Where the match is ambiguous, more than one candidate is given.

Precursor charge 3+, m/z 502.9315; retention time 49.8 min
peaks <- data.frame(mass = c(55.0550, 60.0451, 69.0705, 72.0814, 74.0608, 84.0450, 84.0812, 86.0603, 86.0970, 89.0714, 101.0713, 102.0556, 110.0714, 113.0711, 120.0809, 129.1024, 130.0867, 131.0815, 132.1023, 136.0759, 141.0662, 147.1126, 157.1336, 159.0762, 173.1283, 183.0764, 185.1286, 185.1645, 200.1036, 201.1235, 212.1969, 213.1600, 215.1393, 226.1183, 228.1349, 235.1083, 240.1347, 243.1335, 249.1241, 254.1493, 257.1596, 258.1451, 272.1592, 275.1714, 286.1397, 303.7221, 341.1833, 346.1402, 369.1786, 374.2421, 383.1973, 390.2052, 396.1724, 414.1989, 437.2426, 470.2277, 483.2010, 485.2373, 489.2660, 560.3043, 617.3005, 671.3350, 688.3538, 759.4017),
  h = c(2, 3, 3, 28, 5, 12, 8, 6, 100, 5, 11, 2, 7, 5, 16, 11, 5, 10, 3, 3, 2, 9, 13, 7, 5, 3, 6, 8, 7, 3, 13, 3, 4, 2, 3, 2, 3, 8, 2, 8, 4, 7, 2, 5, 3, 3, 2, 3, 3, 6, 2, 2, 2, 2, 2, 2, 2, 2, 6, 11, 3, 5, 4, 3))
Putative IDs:
1) GTLEFSIAQADVQK [firm, 99%]
Mods: none; Molecular formula: C66H107N17O23; Intensity explained: 80%; Cleavages seen: 9 of 13; From protein: Trigger factor (tig, A0A3F3GZ32); Protein's organism: Fructobacillus tropaeoli; Measured neutral mass: 1505.773 Da
Explained peaks: 60.0451 -> immonium S | 72.0814 -> immonium V | 74.0608 -> y1++ | 84.0450 -> immonium E-H2O | 84.0812 -> immonium K-NH3 | 86.0970 -> immonium L/I | 101.0713 -> immonium Q | 102.0556 -> immonium E | 120.0809 -> immonium F | 129.1024 -> y1-H2O+ | 130.0867 -> y1-NH3+ | 131.0815 -> a2+ | 141.0662 -> b2-H2O+ | 147.1126 -> y1+ | 157.1336 -> internal IA-CO | 159.0762 -> b2+ | 173.1283 -> internal SI-CO | 185.1286 -> internal IA | 200.1036 -> internal AQ | 201.1235 -> internal SI | 215.1393 -> internal TL | 228.1349 -> internal VQ | 235.1083 -> internal FS | 243.1335 -> internal LE | 254.1493 -> b3-H2O+ | 257.1596 -> y2-H2O+ | 258.1451 -> y2-NH3+ | 272.1592 -> b3+ | 275.1714 -> y2+ | 286.1397 -> internal ADV | 374.2421 -> y3+ | 383.1973 -> b4-H2O+ | 390.2052 -> internal LEF | 414.1989 -> internal QADV | 489.2660 -> y4+ | 560.3043 -> y5+ | 617.3005 -> b6-H2O+ | 671.3350 -> y6-NH3+ | 688.3538 -> y6+ | 759.4017 -> y7+

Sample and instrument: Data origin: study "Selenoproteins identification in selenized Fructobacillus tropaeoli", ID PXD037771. Sample origin: Fructobacillus tropaeoli. Recorded for this sample: strain: CRL 2034; material: cell-free extract; medium: MRSf; time: 24 h growth; extract: size-exclusion chromatography selenium peak fraction, trypsin digest. Proteins were digested with trypsin. Acquired on Q Exactive HF with HCD.